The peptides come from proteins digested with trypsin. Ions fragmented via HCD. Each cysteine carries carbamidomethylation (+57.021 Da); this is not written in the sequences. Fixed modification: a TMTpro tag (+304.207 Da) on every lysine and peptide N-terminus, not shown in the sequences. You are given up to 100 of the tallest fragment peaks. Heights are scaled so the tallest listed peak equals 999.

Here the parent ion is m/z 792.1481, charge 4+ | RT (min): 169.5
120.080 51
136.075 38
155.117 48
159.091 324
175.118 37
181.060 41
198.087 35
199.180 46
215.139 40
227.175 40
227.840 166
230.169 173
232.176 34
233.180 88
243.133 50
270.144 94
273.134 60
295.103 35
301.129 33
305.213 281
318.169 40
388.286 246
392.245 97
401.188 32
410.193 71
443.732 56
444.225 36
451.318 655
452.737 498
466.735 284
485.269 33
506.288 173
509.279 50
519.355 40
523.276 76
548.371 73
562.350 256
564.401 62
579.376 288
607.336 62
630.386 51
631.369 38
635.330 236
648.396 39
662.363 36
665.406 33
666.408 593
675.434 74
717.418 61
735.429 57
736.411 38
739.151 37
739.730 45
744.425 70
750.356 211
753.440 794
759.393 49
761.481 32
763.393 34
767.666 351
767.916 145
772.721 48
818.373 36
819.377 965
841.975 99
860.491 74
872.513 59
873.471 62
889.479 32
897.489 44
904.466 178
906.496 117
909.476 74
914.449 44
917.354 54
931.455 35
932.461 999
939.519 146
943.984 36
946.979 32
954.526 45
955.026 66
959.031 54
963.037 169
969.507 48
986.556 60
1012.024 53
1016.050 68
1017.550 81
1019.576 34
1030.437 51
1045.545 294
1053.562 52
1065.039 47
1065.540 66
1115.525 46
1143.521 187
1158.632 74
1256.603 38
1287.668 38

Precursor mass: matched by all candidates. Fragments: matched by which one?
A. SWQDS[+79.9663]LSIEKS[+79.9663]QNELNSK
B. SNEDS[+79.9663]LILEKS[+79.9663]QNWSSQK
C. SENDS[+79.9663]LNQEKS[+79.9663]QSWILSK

SNEDS[+79.9663]LILEKS[+79.9663]QNWSSQK, listed as B. In terms of matched b and y ions, the counts are 2 for A, 16 for B and 6 for C.

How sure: 0.99
Fragment assignments: y1 at 451.318, y2 at 579.376, y3 at 666.408, y4 at 753.440, y5 at 939.519, y6 at 1053.562, y11++ at 1012.024, b1 at 392.245, b2 at 506.288, b3 at 635.330, b4 at 750.356, b5 at 917.354, b6 at 1030.437, b7 at 1143.521, b8 at 1256.603, b10++ at 909.476, y2-NH3 at 562.350, y3-H2O at 648.396, y4-H2O at 735.429, y4-NH3 at 736.411, y9-H3PO4++ at 841.975, y10-H3PO4++ at 906.496, y10-NH3++ at 946.979, y11-H3PO4++ at 963.037, y12-H3PO4++ at 1019.576, b5-H3PO4 at 819.377, b6-H3PO4 at 932.461, b7-H3PO4 at 1045.545, b8-H3PO4 at 1158.632, b9-H3PO4 at 1287.668, b10-H3PO4++ at 860.491, b11-H3PO4++ at 943.984, b13-H3PO4++ at 1065.039, a3 at 607.336, a7 at 1115.525, int. LI-CO at 199.180, int. LE-CO at 215.139, int. LI at 227.175, int. LE at 243.133, int. NW-CO at 273.134, int. NW at 301.129, int. LEK at 675.434, imm W at 159.091, whole tag at 305.213, b13-H3PO4++ iso1 at 1065.540